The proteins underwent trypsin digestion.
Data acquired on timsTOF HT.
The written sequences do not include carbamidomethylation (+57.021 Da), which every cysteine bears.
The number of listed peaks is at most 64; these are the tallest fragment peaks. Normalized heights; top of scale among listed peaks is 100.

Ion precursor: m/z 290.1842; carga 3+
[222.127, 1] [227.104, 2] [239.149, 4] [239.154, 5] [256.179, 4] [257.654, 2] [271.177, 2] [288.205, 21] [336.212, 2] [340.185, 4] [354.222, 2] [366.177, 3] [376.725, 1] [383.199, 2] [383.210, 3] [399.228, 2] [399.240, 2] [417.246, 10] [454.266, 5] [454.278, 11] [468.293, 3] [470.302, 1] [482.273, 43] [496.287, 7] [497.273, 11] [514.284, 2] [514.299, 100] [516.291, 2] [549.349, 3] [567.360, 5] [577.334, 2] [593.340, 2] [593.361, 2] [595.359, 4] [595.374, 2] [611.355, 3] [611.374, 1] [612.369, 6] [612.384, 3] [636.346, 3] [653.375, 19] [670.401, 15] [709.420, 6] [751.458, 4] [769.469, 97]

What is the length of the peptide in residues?
7 residues long.

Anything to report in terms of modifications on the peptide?
Negative.

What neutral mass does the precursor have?
867.531 Da [(m/z − 1.00728) × 3].

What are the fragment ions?
y2 +IR (288.205), y3 +E (417.246), y4 +P (514.299), y4^2 (257.654), y5 +R (670.401), y6 +V (769.469), y2-NH3 (271.177), y3-H2O (399.240), y4-H2O (496.287), y4-NH3 (497.273), y5-NH3 (653.375), y6-H2O (751.458), y6-NH3^2 (376.725), internal PE (227.104), internal VR (256.179), internal PEI (340.185), internal VRPE (482.273)

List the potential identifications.
1) VVRPEIR (99%)

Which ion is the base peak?
m/z 514.299 is assigned as y4, that is, the last 4 residues (PEIR), charge 1+.